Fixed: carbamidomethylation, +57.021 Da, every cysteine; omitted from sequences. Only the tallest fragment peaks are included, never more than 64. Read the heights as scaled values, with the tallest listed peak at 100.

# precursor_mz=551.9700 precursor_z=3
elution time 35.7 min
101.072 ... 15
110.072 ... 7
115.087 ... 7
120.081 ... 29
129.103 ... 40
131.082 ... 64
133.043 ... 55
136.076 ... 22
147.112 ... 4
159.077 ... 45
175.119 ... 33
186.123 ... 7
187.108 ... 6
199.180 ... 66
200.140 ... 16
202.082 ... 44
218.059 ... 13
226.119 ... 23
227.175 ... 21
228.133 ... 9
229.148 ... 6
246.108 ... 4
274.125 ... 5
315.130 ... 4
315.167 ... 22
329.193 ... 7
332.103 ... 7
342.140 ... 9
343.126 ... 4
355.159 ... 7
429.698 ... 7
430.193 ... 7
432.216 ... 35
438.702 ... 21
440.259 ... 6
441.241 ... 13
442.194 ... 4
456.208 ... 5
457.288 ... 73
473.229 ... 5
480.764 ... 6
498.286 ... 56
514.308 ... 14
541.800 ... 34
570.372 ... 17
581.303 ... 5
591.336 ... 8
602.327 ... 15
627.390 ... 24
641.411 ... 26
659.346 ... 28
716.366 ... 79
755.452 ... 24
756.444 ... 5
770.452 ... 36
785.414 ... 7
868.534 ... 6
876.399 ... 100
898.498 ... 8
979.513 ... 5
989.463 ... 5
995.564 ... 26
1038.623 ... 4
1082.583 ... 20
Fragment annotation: 147.112 y1, 457.288 y4, 229.148 y4(2+), 570.372 y5, 641.411 y6, 770.452 y7, 995.564 y9, 498.286 y9(2+), 541.800 y10(2+), 591.336 y11(2+), 159.077 b2, 246.108 b3, 129.103 y1-18, 440.259 y4-17, 441.241 y8-17(2+), 342.140 b4-18, 343.126 b4-17, 456.208 b5-17, 131.082 a2, 315.167 internal-SNI, 355.159 internal-PQE, 442.194 internal-SPQE, 101.072 Q immonium
Hits:
1. SASNIVSPQEALPGRK 0.99
Mods: none
Molecular formula: C70H120N22O24
Calculated monoisotopic mass: 1652.8846 Da
Precursor error: +2.2 ppm
Intensity explained: 39%
Neutral mass: 1652.888 Da
Termini: one end was not made by the enzyme
Order not shown by the fragments: S1-A2, N4-I5, P8-Q9, P13-R15

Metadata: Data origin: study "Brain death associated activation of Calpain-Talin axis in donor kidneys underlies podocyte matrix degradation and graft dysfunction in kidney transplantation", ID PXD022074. Sample from Homo sapiens. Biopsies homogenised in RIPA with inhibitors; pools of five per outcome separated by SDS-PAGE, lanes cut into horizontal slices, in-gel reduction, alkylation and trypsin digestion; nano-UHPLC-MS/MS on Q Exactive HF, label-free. Recorded for this sample: run type: fraction series; material: kidney cortex biopsy, pooled; fraction: gel slice 19. Protein cleavage by trypsin. The measurements were made on Q Exactive HF.